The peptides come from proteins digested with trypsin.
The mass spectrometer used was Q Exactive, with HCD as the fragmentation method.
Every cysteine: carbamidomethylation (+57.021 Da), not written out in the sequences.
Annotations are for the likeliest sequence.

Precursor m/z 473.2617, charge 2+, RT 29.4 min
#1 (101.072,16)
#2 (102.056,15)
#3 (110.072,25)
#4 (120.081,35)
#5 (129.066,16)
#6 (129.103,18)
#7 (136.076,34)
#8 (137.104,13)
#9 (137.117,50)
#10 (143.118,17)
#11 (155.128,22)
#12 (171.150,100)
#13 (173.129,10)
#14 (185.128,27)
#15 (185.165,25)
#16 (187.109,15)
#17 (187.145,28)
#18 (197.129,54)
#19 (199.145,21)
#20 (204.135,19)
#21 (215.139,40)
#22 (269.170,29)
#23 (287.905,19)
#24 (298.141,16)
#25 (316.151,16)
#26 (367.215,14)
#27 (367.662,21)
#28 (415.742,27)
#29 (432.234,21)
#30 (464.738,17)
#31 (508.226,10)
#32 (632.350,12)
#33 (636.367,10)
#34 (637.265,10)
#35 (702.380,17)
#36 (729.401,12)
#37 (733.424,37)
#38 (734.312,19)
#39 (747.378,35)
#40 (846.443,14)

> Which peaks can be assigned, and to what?
155.128 y1, 269.170 y2, 432.234 y3, 632.350 y5, 747.378 y6, 846.443 y7, 199.145 b2, 137.117 y1-H2O, 171.150 a2, 298.141 internal-DSL-H2O, 316.151 internal-DSL, 136.076 Imm-Y

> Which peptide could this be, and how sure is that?
VVDSLYNK[Label:13C(6)15N(2)] - 99%

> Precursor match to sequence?
m/z (calc) = 473.2602; error = +3.2 ppm.